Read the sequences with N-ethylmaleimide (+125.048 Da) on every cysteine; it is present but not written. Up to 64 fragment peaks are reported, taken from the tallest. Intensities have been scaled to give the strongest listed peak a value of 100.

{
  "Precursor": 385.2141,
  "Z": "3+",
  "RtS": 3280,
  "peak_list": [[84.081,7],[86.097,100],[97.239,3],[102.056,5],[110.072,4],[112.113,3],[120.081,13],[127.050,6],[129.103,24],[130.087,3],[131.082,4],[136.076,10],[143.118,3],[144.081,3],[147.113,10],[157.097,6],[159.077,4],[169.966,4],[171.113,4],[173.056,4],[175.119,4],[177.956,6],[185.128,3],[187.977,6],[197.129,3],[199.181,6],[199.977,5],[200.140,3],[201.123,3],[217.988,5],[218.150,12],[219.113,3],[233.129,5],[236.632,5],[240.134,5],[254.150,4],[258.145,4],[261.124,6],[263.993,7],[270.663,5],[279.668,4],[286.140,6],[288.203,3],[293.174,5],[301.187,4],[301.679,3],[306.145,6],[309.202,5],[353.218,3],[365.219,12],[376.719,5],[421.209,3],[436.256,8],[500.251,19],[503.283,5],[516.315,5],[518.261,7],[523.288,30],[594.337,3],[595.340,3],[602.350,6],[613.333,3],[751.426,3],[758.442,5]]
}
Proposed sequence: EKPYISAFAK (prob. 99%)
Elemental formula: C55H84N12O15; Calculated monoisotopic mass: 1152.6179 Da; Matched intensity: 65%; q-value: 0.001; Source protein: THO complex subunit 5 (thoc5, Q9W1F4); Location: 587-596; Organism: Drosophila melanogaster; Residues the ladder does not order: E1-K2, P3-Y4
Annotation: immonium K-17 (84.08); immonium L/I (86.10); a1 (102.06); immonium F (120.08); y1-18 (129.10); y1-17 (130.09); SA-28 internal (131.08); immonium Y (136.08); y1 (147.11); SA internal (159.08); y2-18 (200.14); y2-17 (201.12); y2 (218.15); AF internal (219.11); PY-28 internal (233.13); b2-18 (240.13); b2 (258.15); PY internal (261.12); SAF internal (306.15); y3 (365.22); y4 (436.26); b4-18 (500.25); b4 (518.26); y5 (523.29); b5-18 (613.33)

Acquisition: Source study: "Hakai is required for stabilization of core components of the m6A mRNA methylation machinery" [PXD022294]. Source organism: Drosophila melanogaster. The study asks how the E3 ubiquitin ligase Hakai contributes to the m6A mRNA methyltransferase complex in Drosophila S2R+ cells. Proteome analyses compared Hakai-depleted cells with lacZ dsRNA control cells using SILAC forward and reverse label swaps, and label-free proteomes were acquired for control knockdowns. Conditions of this sample: strain: S2R+; material: cells; silac mix: Hakai knockdown (heavy) vs lacZ control knockdown (light), forward. Enzyme: trypsin. The peptide ions were fragmented by HCD; the mass spectrometer was Q Exactive Plus.